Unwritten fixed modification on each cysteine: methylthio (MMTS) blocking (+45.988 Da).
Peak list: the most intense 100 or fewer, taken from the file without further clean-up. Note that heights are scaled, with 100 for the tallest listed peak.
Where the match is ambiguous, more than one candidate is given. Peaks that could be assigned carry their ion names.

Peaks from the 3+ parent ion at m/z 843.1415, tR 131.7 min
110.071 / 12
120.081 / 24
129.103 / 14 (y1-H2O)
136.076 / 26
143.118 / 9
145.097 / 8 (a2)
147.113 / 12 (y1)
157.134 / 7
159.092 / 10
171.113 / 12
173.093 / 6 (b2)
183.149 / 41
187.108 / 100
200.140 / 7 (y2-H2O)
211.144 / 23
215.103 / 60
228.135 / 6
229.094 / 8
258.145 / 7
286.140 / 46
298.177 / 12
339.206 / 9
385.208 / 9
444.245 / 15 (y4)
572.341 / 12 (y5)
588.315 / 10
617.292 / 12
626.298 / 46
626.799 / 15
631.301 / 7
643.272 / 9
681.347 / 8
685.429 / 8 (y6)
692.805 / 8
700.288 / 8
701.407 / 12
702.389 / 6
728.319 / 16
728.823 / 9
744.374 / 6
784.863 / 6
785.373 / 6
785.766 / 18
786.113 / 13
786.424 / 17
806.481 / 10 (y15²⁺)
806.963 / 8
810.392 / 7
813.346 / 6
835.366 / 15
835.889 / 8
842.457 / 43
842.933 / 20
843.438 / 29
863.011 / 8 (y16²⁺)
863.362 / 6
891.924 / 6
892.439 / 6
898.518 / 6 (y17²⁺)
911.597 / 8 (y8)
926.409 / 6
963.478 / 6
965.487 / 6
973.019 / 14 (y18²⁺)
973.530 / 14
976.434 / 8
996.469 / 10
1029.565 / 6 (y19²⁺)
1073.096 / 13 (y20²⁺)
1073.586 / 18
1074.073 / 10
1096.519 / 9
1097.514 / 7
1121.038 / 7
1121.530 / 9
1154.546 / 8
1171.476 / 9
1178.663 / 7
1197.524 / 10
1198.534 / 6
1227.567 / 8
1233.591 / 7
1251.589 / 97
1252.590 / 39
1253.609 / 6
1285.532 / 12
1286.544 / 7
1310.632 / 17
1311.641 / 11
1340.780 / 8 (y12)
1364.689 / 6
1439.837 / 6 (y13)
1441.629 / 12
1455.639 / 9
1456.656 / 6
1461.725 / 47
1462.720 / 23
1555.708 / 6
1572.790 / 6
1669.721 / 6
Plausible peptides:
1) ATPLSLCALTAVDQSVLLLKPEAK [strong, 90%]
Modified residues: only the fixed ones | Calculated mass: 2526.3801 Da | Explained intensity: 11% | Stretches of unproven order: A1-T2, P3-L4, T10-A11, D13-V16, P21-A23

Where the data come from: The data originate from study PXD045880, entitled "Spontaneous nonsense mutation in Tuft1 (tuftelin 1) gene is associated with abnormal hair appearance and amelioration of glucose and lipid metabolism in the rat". Sample from Rattus norvegicus. Recorded for this sample: strain: BXH6 recombinant inbred; material: liver; genotype: wild type. Enzymatic digestion was performed using trypsin. Peptides were fragmented with HCD and the spectra were recorded on Orbitrap Exploris 480.